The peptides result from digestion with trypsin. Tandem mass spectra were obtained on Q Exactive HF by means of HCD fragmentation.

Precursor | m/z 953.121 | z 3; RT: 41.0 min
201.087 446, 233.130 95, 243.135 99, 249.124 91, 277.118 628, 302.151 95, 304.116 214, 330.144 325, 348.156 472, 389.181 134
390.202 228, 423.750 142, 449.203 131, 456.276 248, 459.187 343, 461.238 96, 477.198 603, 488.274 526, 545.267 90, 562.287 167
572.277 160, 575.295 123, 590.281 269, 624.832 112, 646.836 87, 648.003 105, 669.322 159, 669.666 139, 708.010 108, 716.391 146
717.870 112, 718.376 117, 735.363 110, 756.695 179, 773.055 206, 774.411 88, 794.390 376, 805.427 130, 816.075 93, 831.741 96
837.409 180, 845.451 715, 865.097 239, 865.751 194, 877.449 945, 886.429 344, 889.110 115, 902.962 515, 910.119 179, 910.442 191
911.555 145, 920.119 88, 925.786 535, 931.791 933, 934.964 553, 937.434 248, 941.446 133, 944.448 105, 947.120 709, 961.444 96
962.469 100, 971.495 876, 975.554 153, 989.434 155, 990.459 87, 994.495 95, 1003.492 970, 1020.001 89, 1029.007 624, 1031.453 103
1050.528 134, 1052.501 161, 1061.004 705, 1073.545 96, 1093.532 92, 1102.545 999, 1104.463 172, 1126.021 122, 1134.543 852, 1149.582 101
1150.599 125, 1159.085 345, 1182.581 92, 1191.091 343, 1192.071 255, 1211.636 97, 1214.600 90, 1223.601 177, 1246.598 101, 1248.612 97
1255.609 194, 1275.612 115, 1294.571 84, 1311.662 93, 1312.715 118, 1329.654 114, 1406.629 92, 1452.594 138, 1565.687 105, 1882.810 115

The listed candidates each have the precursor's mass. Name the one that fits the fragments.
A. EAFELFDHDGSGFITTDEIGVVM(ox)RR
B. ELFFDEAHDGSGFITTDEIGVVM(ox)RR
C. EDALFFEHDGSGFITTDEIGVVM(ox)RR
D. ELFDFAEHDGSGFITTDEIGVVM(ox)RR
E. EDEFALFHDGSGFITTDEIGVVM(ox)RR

A, i.e. EAFELFDHDGSGFITTDEIGVVM(ox)RR. Number of matched b and y ions: 20 for A, 15 for B, 13 for C, 15 for D and 13 for E.

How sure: very strong
Fragment assignments: y(7)(2+) at 423.750 | y(8)(2+) at 488.274 | y(11)(2+) at 646.836 | y(14)(2+) at 805.427 | y(16)(2+) at 877.449 | y(17)(2+) at 934.964 | y(18)(2+) at 1003.492 | y(19)(2+) at 1061.004 | y(20)(2+) at 1134.543 | y(21)(2+) at 1191.091 | y(22)(2+) at 1255.609 | y(22)(3+) at 837.409 | y(23)(3+) at 886.429 | b(2) at 201.087 | b(3) at 348.156 | b(4) at 477.198 | b(5) at 590.281 | b(8) at 989.434 | b(9) at 1104.463 | b(13) at 1452.594 | b(14) at 1565.687 | b(17) at 1882.810 | y(6)-17 at 716.391 | y(8)-64(2+) at 456.276 | y(9)-17 at 1073.545 | y(16)-64(2+) at 845.451 | y(17)-64(2+) at 902.962 | y(18)-64(2+) at 971.495 | y(18)-18(2+) at 994.495 | y(19)-64(2+) at 1029.007 | y(19)-17(2+) at 1052.501 | y(20)-64(2+) at 1102.545 | y(20)-17(2+) at 1126.021 | y(21)-64(2+) at 1159.085 | y(21)-17(2+) at 1182.581 | y(22)-64(2+) at 1223.601 | y(22)-18(2+) at 1246.598 | b(3)-18 at 330.144 | b(4)-18 at 459.187 | b(5)-18 at 572.277 | a(4) at 449.203 | a(5) at 562.287 | a(8) at 961.444 | p-64(3+) at 931.791 | p-18(3+) at 947.120 | internal EL at 243.135 | internal FE-28 at 249.124 | internal FE at 277.118 | internal FEL at 390.202 | internal AFEL at 461.238